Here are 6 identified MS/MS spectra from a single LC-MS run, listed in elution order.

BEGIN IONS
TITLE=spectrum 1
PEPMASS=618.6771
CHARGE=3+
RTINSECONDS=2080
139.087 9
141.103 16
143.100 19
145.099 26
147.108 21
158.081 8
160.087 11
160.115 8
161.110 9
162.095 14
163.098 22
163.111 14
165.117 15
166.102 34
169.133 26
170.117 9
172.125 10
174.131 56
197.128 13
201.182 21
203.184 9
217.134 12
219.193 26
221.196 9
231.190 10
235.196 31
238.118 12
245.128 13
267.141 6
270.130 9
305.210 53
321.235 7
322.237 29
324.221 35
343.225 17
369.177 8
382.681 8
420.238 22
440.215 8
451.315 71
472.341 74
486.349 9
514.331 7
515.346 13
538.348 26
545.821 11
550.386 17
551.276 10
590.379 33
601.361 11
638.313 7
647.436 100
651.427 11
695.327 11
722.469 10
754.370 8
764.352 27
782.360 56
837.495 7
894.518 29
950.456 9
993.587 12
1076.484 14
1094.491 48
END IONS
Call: [iTRAQ8plex]-DMSGSPASGIPVK[iTRAQ8plex] - 99%
Calculated monoisotopic mass: 1853.0178 Da
Matched intensity: 37%
Backbone bonds with an ion: 10 of 12
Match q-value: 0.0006
Organism: Bos taurus
Measured neutral mass: 1853.009 Da
Residues the ladder does not order: P6-A7, S8-G9
Assigned peaks: 451.315 [y1]; 550.386 [y2]; 647.436 [y3]; 324.221 [y3 2+]; 420.238 [b1]; 551.276 [b2]; 638.313 [b3]; 695.327 [b4]; 782.360 [b5]; 950.456 [b7]; 1094.491 [b9]; 764.352 [b5-H2O]; 1076.484 [b9-H2O]; 754.370 [a5]; 305.210 [intact tag]

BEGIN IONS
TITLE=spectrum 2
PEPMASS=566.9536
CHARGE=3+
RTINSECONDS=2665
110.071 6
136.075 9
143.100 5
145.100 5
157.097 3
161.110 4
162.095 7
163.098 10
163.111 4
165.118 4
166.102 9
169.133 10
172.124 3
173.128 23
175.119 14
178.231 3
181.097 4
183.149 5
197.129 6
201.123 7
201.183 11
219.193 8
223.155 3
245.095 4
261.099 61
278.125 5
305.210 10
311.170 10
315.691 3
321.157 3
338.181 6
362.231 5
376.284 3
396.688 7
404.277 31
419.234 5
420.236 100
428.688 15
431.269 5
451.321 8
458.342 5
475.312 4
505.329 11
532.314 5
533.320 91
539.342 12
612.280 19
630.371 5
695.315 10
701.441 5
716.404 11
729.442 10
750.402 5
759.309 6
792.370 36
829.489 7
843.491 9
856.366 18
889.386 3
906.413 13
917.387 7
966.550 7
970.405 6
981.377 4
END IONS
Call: [+304.2054]-DIPVNPM[+15.9949]C[+58.0055]IYR - 90%
Organism: Bos taurus
Measured neutral mass: 1697.839 Da
Assigned peaks: 175.119 [y1]; 338.181 [y2]; 612.280 [y4]; 759.309 [y5]; 856.366 [y6]; 428.688 [y6 2+]; 970.405 [y7]; 420.236 [b1]; 533.320 [b2]; 630.371 [b3]; 729.442 [b4]; 843.491 [b5]; 321.157 [y2-NH3]; 695.315 [y5-CH4SO]; 792.370 [y6-CH4SO]; 396.688 [y6-CH4SO 2+]; 906.413 [y7-CH4SO]; 505.329 [a2]; 169.133 [PV-CO internal]; 197.129 [PV internal]; 245.095 [PM[+15.9949] internal]; 311.170 [PVN internal]; 136.075 [immonium Y]; 305.210 [intact tag]

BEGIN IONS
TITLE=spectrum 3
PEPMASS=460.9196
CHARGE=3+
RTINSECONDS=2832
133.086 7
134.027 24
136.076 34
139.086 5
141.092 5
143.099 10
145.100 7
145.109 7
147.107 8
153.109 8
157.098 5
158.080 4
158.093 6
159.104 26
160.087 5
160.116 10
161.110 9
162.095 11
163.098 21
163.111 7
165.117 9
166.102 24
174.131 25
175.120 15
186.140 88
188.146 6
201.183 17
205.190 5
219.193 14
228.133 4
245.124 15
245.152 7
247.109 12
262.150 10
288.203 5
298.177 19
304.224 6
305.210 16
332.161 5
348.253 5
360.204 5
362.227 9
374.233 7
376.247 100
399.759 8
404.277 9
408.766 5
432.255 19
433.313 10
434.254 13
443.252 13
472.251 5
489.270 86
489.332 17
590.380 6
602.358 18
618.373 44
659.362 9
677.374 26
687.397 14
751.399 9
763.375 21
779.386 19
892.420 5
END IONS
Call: [+304.2054]-ALEC[+58.0055]LGGISR - 90%
Measured neutral mass: 1379.737 Da
Assigned peaks: 175.120 [y1]; 262.150 [y2]; 432.255 [y4]; 489.270 [y5]; 602.358 [y6]; 763.375 [y7]; 892.420 [y8]; 376.247 [b1]; 489.332 [b2]; 618.373 [b3]; 779.386 [b4]; 158.093 [y1-NH3]; 245.124 [y2-NH3]; 472.251 [y5-NH3]; 348.253 [a1]; 590.380 [a3]; 228.133 [LGG internal]; 305.210 [intact tag]

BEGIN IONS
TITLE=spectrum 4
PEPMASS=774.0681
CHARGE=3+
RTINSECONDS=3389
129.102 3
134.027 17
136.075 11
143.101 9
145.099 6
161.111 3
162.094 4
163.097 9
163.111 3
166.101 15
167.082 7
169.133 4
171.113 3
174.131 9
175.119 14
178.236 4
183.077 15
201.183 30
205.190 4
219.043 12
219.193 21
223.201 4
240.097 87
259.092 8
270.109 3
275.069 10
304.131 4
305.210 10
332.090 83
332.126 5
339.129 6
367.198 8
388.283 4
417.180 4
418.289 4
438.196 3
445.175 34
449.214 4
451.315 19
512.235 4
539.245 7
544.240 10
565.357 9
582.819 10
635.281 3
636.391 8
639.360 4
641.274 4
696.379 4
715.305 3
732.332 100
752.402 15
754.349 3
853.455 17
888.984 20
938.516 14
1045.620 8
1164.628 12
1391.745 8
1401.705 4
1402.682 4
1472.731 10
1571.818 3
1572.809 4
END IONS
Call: [+42.0106]-AC[+58.0055]GLVASNLNLK[+304.2054]PGEC[+58.0055]LR - 90%
Measured neutral mass: 2319.182 Da
Assigned peaks: 175.119 [y1]; 449.214 [y3]; 635.281 [y5]; 732.332 [y6]; 1164.628 [y7]; 582.819 [y7 2+]; 639.360 [y8 2+]; 1391.745 [y9]; 696.379 [y9 2+]; 853.455 [y12 2+]; 888.984 [y13 2+]; 938.516 [y14 2+]; 275.069 [b2]; 332.090 [b3]; 445.175 [b4]; 544.240 [b5]; 715.305 [y6-NH3]; 1571.818 [b12-NH3]; 417.180 [a4]; 171.113 [GL internal]; 219.043 [C[+58.0055]G internal]; 332.126 [C[+58.0055]GL internal]; 305.210 [intact tag]; 1572.809 [b12-NH3 isotope]

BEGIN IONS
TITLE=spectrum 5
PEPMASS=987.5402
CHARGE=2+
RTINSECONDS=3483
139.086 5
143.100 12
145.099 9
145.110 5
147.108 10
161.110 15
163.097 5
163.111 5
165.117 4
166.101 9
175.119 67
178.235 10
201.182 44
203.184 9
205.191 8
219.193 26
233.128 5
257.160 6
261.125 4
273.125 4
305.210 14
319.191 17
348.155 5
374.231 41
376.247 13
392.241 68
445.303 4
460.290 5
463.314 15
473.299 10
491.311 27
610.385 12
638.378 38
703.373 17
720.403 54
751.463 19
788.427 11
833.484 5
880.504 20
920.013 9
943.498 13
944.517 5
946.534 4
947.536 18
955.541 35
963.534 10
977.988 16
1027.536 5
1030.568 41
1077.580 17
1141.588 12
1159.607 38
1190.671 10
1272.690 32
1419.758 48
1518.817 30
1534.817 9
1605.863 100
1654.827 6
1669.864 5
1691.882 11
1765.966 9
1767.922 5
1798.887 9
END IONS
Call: [iTRAQ8plex]-SVFLEM[Oxidation]NIPYSVVR - 90%
Calculated monoisotopic mass: 1973.0599 Da
Matched intensity: 58%
Backbone bonds with an ion: 10 of 13
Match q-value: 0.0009
Organism: Bos taurus
Measured neutral mass: 1973.066 Da
Residues the ladder does not order: P9-Y10, S11-V13
Assigned peaks: 175.119 [y1]; 460.290 [y4]; 720.403 [y6]; 833.484 [y7]; 947.536 [y8]; 392.241 [b1]; 491.311 [b2]; 638.378 [b3]; 751.463 [b4]; 880.504 [b5]; 1027.536 [b6]; 1141.588 [b7]; 257.160 [y2-NH3]; 703.373 [y6-NH3]; 1030.568 [y9-CH4SO]; 1159.607 [y10-CH4SO]; 1272.690 [y11-CH4SO]; 1419.758 [y12-CH4SO]; 1518.817 [y13-CH4SO]; 473.299 [b2-H2O]; 1077.580 [b7-CH4SO]; 1190.671 [b8-CH4SO]; 463.314 [a2]; 610.385 [a3]; 955.541 [parent-CH4SO 2+]; 348.155 [PYS internal]; 305.210 [intact tag]

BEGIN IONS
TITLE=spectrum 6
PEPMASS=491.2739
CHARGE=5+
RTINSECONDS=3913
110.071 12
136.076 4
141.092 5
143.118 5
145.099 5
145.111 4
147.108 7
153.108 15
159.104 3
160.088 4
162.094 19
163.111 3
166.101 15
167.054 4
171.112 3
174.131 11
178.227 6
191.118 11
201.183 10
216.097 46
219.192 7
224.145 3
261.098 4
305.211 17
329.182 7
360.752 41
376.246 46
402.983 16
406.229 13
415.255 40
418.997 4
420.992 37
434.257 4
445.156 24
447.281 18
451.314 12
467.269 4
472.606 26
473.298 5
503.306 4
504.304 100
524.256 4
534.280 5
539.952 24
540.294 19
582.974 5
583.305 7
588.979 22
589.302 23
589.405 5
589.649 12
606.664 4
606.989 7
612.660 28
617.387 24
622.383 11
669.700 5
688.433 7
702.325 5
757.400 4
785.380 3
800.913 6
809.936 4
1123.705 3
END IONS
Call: [iTRAQ8plex]-AAGLAFSDGDHRTEIRK[iTRAQ8plex] - 99%
Calculated monoisotopic mass: 2451.3444 Da
Matched intensity: 53%
Backbone bonds with an ion: 10 of 16
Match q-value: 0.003
Measured neutral mass: 2451.333 Da
Residues the ladder does not order: S7-D8, G9-D10, H11-E14, I15-R16
Assigned peaks: 451.314 [y1]; 360.752 [y3 2+]; 622.383 [y7 2+]; 415.255 [y7 3+]; 472.606 [y9 3+]; 539.952 [y11 3+]; 588.979 [y12 3+]; 612.660 [y13 3+]; 376.246 [b1]; 447.281 [b2]; 504.304 [b3]; 617.387 [b4]; 688.433 [b5]; 589.405 [y2-H2O]; 757.400 [y10-NH3 2+]; 800.913 [y11-NH3 2+]; 143.118 [GL-CO internal]; 171.112 [GL internal]; 524.256 [HRTE internal]; 110.071 [immonium H]; 305.211 [intact tag]

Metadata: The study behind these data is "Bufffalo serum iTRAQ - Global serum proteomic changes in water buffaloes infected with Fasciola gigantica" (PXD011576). Sample species: Bos taurus. The study examines how infection with the liver fluke Fasciola gigantica changes the serum proteome of water buffaloes, in search of diagnostic biomarkers. Infected and mock-infected buffaloes were sampled at 3, 42 and 70 days post-infection, and pooled serum samples were compared by iTRAQ 8-plex labelling. Selected proteins were then validated by PRM. Serum depleted of abundant proteins (ProteoMiner), trypsin digested, iTRAQ 8-plex labelled, pooled, high-pH reversed-phase fractionated; nanoLC C18 on Orbitrap Fusion Lumos, positive DDA. Conditions of this sample: material: serum; extract: abundant protein depletion (ProteoMiner), tryptic peptides. Protease: trypsin. Which fragmentation method? HCD.